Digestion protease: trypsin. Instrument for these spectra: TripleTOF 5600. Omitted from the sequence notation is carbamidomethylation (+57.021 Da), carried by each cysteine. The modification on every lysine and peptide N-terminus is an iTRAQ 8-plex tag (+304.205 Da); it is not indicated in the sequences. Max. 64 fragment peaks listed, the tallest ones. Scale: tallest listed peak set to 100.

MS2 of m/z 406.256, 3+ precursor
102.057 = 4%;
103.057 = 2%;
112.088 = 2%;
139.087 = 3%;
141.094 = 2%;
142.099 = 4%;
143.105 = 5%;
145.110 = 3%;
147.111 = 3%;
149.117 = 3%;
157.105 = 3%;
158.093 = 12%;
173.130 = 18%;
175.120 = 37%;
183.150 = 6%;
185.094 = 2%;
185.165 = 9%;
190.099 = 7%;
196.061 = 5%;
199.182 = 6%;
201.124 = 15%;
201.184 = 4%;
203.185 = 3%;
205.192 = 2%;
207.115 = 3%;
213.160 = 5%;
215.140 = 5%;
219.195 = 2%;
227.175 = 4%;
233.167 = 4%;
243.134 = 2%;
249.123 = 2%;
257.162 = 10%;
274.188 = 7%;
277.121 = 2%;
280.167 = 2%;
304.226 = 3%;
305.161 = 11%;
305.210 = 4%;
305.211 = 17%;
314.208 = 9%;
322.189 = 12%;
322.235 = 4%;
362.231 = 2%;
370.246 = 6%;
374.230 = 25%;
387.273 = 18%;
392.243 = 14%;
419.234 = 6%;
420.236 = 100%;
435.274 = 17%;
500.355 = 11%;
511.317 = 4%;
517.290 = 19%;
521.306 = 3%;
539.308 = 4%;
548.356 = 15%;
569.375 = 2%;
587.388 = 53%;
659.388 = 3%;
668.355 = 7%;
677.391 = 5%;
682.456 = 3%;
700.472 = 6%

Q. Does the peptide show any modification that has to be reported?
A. No modification to report.

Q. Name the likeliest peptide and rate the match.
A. DPLSILVR (prob. 99%)

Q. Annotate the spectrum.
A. y1 (175.120), y2 (274.188), y3 (387.273), y4 (500.355), y5 (587.388), y6 (700.472), b1 (420.236), b2 (517.290), y1-NH3 (158.093), y2-NH3 (257.162), y3-NH3 (370.246), y5-H2O (569.375), y6-H2O (682.456), a1 (392.243), int LS-CO (173.130), int LV-CO (185.165), int IL-CO (199.182), int LS (201.124), int LV (213.160), int IL (227.175), int LSI (314.208), R-NH3 immonium (112.088), tag ion (305.211)

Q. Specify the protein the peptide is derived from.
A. Ubiquitin-like protein ISG15 (ISG15, B3IX46), residues 80 to 87.